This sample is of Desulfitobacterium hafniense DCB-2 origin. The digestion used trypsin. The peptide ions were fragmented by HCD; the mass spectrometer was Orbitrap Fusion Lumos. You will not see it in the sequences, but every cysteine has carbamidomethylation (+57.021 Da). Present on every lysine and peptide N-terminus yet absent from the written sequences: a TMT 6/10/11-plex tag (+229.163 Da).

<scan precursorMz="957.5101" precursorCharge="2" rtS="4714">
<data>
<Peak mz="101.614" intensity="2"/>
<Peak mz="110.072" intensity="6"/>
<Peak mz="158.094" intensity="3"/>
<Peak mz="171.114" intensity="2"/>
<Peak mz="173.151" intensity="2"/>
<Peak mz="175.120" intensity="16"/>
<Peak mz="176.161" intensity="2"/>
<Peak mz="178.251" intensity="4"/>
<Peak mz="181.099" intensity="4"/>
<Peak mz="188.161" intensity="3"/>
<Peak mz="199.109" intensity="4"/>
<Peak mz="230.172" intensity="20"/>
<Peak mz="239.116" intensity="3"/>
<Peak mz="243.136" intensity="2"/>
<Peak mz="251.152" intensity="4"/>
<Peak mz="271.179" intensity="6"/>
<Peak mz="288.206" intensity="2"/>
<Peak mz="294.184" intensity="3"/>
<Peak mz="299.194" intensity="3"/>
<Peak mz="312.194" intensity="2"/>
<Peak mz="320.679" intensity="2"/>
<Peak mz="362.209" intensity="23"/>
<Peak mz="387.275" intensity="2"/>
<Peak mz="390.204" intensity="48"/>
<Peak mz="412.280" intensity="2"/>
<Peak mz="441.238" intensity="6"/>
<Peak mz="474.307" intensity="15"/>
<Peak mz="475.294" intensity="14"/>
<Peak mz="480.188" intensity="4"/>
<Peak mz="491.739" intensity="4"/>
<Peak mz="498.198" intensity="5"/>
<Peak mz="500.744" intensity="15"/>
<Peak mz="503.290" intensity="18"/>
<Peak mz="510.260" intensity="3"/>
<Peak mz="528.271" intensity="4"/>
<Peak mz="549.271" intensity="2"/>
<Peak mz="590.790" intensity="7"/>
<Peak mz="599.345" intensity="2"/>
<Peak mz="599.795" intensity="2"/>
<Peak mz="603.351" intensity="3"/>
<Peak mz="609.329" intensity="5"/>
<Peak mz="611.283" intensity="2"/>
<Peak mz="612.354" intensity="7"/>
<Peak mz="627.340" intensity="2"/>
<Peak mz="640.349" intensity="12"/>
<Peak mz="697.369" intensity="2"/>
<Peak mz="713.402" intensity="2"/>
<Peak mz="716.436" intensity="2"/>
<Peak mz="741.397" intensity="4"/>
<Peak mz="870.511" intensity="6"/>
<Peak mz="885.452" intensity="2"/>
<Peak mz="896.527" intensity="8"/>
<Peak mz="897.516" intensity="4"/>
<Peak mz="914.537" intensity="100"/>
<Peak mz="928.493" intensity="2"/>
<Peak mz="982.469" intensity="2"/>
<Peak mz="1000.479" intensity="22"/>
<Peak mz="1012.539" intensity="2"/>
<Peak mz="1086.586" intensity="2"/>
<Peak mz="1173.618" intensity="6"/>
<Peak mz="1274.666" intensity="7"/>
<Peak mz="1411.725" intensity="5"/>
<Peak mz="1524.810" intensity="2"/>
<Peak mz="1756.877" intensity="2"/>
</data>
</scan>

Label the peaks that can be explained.
175.120 is y1, 288.206 is y2, 387.275 is y3, 474.307 is y4, 603.351 is y5, 716.436 is y6, 914.537 is y8, 1086.586 is y10, 1173.618 is y11, 1274.666 is y12, 1411.725 is y13, 1524.810 is y14, 390.204 is b1, 503.290 is b2, 640.349 is b3, 741.397 is b4, 885.452 is b6, 1000.479 is b7, 500.744 is b7(2+), 549.271 is b8(2+), 599.795 is b9(2+), 158.094 is y1-17, 271.179 is y2-17, 896.527 is y8-18, 897.516 is y8-17, 1012.539 is y9-17, 697.369 is y13-18(2+), 982.469 is b7-18, 491.739 is b7-18(2+), 590.790 is b9-18(2+), 362.209 is a1, 475.294 is a2, 612.354 is a3, 713.402 is a4, 171.114 is internal-PT-28, 181.099 is internal-PT-18, 199.109 is internal-PT, 239.116 is internal-HT, 243.136 is internal-LE, 251.152 is internal-IH, 294.184 is internal-PTL-18, 312.194 is internal-PTL, 441.238 is internal-PTLE, 528.271 is internal-PTLES, 627.340 is internal-PTLESV, 110.072 is Imm-H, 230.172 is cleaved tag

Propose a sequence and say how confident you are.
* CIHTSGDPTLESVIR, probability 99%

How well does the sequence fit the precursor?
Computed m/z 957.5013, giving +9.2 ppm error.

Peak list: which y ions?
y1, y2, y3, y4, y5, y6, y8, y10, y11, y12, y13 and y14.

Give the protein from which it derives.
Precorrin-8X methylmutase CbiC/CobH (Dhaf_1303, B8G241), residues 38 to 52.

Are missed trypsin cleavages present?
Count: 0.